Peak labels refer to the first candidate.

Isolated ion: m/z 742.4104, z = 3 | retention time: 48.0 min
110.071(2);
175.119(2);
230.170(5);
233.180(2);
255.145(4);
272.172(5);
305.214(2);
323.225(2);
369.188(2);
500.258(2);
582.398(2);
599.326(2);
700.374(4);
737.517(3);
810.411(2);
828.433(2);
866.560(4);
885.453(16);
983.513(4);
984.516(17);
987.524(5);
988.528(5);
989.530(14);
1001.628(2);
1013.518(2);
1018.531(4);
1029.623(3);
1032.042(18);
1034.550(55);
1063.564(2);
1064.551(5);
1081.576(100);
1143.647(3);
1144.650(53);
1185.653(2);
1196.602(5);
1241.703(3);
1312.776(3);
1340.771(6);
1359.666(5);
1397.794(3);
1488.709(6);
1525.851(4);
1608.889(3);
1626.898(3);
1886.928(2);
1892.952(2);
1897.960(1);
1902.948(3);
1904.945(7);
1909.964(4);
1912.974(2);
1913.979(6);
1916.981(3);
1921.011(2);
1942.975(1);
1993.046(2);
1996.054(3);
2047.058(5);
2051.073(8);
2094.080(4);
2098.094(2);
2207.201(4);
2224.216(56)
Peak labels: [(1081.576, "y10"), (1144.650, "b4"), (984.516, "y9"), (885.453, "y8"), (1340.771, "b6"), (1488.709, "y13"), (1196.602, "y11"), (272.172, "y2"), (1064.551, "y10-NH3"), (1359.666, "y12"), (255.145, "y2-NH3"), (700.374, "y6"), (866.560, "b2"), (1525.851, "b8"), (1029.623, "b3"), (1241.703, "b5"), (1626.898, "b9"), (737.517, "b1"), (1397.794, "b7"), (1312.776, "a6"), (1608.889, "b9-H2O"), (1001.628, "a3"), (828.433, "y7"), (305.214, "tag ion"), (369.188, "y3-NH3"), (599.326, "y5"), (1063.564, "y10-H2O"), (500.258, "y4"), (175.119, "y1")]
Likeliest peptide: (+304.21)-K(+304.21)EYDPVGQTVNNPR
Estimated confidence: 99%
Modified residues: a TMTpro tag on the N-terminus and a TMTpro tag on K1
Calculated monoisotopic mass: 2224.2097 Da
Precursor mass error: -0.2 ppm
Share of listed intensity explained: 52%
Backbone bonds with an ion: 12 of 13
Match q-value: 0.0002
Taxon: Rattus norvegicus
Neutral mass: 2224.209 Da

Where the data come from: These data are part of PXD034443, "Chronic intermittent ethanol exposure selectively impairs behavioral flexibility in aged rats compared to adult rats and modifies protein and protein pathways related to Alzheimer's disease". Material from Rattus norvegicus was analysed. The peptides result from digestion with trypsin. Which instrument? Q Exactive HF.